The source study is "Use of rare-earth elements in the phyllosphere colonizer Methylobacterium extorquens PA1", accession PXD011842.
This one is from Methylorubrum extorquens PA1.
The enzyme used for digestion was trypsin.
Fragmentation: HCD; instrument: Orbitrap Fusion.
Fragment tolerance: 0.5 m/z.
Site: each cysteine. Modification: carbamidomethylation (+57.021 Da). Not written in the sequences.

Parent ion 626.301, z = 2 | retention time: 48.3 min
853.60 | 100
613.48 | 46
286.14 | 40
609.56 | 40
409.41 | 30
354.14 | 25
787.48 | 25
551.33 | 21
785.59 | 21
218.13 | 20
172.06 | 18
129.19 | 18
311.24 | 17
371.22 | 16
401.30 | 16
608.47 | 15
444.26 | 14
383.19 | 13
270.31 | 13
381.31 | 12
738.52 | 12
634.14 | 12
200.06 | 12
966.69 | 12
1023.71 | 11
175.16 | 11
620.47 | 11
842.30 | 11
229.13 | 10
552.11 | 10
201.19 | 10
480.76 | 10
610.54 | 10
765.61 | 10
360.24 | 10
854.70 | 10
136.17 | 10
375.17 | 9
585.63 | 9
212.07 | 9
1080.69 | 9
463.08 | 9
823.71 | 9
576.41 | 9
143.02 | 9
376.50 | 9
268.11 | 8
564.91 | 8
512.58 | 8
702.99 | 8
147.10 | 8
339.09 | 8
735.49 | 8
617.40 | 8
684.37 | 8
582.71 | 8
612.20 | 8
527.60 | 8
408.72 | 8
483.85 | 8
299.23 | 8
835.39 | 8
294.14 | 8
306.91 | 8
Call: NGGGLN[Deamidated]ESFTVR - 98%
Modified residues: deamidation on N6 | Monoisotopic mass: 1250.5891 Da | Explained intensity: 33% | Protein's organism: Methylorubrum extorquens | Precursor neutral mass: 1250.587 Da
Marked peaks: y1 (175.16), y5 (609.56), y6 (738.52), y7 (853.60), y8 (966.69), y8 2+ (483.85), y9 (1023.71), y9 2+ (512.58), y10 (1080.69), b3 (229.13), b4 (286.14), b5-H2O (381.31), prec-H2O 2+ (617.40), y5 isotope (610.54), y7 isotope (854.70)